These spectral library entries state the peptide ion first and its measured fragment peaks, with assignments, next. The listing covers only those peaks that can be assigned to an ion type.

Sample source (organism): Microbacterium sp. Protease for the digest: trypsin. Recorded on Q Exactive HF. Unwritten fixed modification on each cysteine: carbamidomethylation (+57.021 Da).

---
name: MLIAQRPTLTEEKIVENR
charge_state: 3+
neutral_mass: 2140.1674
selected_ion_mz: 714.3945
Mz: [175.119, 217.137, 245.132, 272.135, 289.163, 358.215, 418.202, 517.274, 630.360, 758.450, 887.479, 1254.680, 1255.681, 1383.751]
RelativeIntensity: [1167, 10000, 4775, 429, 2676, 507, 639, 2147, 3091, 1384, 436, 451, 504, 388]
ion: ["y1+", "a2+", "b2+", "y2-NH3+", "y2+", "b3+", "y3+", "y4+", "y5+", "y6+", "y7+", "b11+", "b11+ M+1", "b12+"]
Confidence: confident, 99%